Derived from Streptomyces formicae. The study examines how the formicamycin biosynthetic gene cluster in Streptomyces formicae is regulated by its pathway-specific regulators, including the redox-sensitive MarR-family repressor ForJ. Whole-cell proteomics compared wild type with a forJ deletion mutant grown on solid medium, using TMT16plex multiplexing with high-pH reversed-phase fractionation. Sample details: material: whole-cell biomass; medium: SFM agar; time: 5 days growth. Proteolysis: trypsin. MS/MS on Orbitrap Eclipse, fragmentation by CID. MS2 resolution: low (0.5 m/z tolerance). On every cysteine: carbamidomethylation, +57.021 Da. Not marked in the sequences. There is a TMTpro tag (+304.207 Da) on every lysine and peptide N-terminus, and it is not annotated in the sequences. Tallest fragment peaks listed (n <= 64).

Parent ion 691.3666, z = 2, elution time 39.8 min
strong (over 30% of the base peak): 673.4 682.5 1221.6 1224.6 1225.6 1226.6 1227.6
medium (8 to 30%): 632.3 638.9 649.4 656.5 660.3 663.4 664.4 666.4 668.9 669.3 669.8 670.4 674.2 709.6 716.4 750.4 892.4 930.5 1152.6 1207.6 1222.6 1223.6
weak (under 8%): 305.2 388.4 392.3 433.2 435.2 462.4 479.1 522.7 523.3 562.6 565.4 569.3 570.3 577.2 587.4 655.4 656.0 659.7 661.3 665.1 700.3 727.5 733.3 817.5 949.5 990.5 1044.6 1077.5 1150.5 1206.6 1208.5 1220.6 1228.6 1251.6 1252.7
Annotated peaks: 392.3 (b1), 479.1 (b2), 632.3 (y6), 649.4 (b4), 682.5 (precursor-H2O++), 716.4 (y7-NH3), 733.3 (y7), 750.4 (b5), 990.5 (y10), 1207.6 (b10), 1208.5 (b10 isotope)
Call: SSGLTPSGTDR
Confidence: probable
Mods: only the fixed ones
Formula: C50[13C]7H97N15[15N]2O22
Theoretical neutral mass: 1380.7170 Da
Explained intensity: 18%
Backbone bonds with an ion: 5 of 10
From protein: Protein yceI (KY5_3935, A0A291QBV9)
Organism: Streptomyces formicae
Order taken from the database: G3-L4, P6-D10